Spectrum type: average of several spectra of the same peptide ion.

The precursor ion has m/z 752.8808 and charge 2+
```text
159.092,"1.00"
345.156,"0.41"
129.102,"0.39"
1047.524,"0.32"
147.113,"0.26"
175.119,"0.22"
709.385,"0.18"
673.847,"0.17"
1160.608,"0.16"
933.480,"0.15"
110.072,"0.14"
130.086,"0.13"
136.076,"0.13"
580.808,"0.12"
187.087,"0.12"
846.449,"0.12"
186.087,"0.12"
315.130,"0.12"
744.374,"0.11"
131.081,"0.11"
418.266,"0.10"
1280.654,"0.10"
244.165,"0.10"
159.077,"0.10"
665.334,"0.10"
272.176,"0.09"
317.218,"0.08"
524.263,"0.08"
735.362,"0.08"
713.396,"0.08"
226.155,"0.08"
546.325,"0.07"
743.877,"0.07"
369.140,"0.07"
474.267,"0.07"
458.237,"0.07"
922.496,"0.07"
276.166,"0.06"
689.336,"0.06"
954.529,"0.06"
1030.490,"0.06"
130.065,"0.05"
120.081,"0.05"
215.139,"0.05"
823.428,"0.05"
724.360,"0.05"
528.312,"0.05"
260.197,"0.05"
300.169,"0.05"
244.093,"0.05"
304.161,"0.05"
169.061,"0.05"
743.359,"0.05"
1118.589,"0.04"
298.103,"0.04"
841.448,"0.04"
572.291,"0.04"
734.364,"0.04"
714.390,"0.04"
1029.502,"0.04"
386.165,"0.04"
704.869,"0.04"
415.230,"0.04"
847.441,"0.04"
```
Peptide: SAWLNSHYQTGLK
ID confidence: 0.99
Molecular formula: C68H101N19O20
Monoisotopic mass: 1503.7470 Da
Backbone bonds with an ion: 11 of 12
Fragment annotation: 110.072 is Imm-H; 129.102 is y1-H2O; 130.086 is y1-NH3; 131.081 is a2; 136.076 is Imm-Y; 147.113 is y1; 159.077 is b2; 159.092 is Imm-W; 260.197 is y2; 272.176 is int. WL-CO; 300.169 is int. WL; 317.218 is y3; 345.156 is b3; 418.266 is y4; 458.237 is b4; 524.263 is y9++; 528.312 is y5-H2O; 546.325 is y5; 580.808 is y10++; 665.334 is y11-NH3++; 673.847 is y11++; 709.385 is y6; 743.877 is precursor-H2O++; 744.374 is precursor-NH3++; 846.449 is y7; 847.441 is y7 M+1; 933.480 is y8; 1029.502 is y9-H2O; 1030.490 is y9-NH3; 1047.524 is y9; 1160.608 is y10

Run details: Source species: Escherichia coli. For these spectra the fragmentation method was HCD.